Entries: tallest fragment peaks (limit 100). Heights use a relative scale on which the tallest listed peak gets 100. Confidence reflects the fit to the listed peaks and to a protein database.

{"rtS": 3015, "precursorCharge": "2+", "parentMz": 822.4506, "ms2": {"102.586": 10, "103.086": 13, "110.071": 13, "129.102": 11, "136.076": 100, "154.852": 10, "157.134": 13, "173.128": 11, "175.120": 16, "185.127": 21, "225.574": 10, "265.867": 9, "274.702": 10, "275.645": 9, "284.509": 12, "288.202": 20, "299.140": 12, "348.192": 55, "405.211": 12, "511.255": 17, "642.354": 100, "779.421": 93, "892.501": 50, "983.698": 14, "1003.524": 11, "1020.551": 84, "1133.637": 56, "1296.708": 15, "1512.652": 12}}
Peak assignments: 175.120 (y1); 288.202 (y2); 642.354 (y5); 779.421 (y6); 892.501 (y7); 1020.551 (y8); 1133.637 (y9); 1296.708 (y10); 185.127 (b2); 348.192 (b3); 511.255 (b4); 1003.524 (y8-NH3); 157.134 (a2); 405.211 (YLQ internal); 110.071 (imm(H)); 136.076 (imm(Y))
Sequence: ALYYLQIHPQELR, 99%
Calculated monoisotopic mass: 1642.8831 Da
Error: +2.1 ppm
Intensity explained: 82%
Bonds covered: 9 of 12
Source protein: DNA damage-binding protein 1 (DDB1, Q16531)
Position in protein: 515-527
Species: Homo sapiens
Neutral mass: 1642.887 Da
Order not fixed by the main ion series: A1-L2, P9-E11

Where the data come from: Organism(s): Homo sapiens. Conditions of this sample: run type: fraction series; material: kidney cortex biopsy, pooled; fraction: gel slice 07. Digestion enzyme: trypsin. Instrument: Q Exactive HF.